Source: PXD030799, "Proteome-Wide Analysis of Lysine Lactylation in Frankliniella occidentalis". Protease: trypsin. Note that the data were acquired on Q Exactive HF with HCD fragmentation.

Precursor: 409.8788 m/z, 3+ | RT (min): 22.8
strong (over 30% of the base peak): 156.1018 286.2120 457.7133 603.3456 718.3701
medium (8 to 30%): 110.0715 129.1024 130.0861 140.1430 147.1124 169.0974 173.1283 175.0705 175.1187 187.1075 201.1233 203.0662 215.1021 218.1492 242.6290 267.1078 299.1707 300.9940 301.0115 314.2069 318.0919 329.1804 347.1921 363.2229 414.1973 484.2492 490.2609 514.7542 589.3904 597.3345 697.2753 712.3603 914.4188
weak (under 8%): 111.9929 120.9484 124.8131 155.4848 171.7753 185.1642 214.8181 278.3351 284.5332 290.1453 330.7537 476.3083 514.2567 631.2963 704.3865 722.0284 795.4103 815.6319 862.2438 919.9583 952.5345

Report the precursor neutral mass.
1226.615 Da = 3 × (m/z − 1.00728).

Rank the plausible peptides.
K(+72.02)LSDDLHEAK, probable

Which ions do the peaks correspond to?
y1 +K at 147.1124, y2 +A at 218.1492, y3 +E at 347.1921, y4 +H at 484.2492, y4++ at 242.6290, y5 +L at 597.3345, y5++ at 299.1707, y6 +D at 712.3603, y7++ +D at 414.1973, y8 +S at 914.4188, y8++ at 457.7133, y9++ +L at 514.2567, b2 +K(+72.02)L at 314.2069, b3++ +S at 201.1233, b5 +DD at 631.2963, y1-H2O at 129.1024, y1-NH3 at 130.0861, y3-H2O at 329.1804, a1 at 173.1283, a2 at 286.2120, int(SD-CO) at 175.0705, int(SD) at 203.0662, int(HE) at 267.1078, int(SDD) at 318.0919, Imm-H at 110.0715